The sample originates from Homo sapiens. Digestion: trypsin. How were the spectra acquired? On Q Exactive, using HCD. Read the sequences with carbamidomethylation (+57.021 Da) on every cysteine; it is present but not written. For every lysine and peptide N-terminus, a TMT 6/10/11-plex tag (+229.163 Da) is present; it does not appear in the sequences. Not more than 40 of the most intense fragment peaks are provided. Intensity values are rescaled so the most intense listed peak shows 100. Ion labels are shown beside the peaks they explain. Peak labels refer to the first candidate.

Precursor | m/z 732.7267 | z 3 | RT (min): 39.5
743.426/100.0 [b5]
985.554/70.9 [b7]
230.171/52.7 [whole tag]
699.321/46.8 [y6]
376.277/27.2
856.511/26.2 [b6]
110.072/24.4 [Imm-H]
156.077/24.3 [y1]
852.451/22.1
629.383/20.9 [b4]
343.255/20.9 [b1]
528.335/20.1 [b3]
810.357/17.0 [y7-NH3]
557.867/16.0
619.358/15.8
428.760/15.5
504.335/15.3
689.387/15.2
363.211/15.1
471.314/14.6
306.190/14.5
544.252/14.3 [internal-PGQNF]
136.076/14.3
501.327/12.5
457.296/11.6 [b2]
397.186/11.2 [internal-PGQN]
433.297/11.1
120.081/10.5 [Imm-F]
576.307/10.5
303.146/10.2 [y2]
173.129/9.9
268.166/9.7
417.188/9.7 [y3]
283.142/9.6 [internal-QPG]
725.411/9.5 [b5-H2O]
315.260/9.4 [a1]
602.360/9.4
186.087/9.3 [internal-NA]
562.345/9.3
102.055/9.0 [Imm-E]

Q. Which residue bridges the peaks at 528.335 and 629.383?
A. Spacing 101.048 -> threonine (T), residue mass 101.048.

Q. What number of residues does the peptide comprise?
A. A total of 18 residues.

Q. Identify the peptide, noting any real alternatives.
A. LNATNIELATVQPGQNFH, near certain

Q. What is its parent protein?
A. Proteasome subunit alpha type-5 (PSMA5, P28066), residues 210 to 227.

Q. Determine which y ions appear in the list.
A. y1, y2, y3 and y6.

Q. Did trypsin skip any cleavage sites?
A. The peptide contains none.

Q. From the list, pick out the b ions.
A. b1, b2, b3, b4, b5, b6 and b7.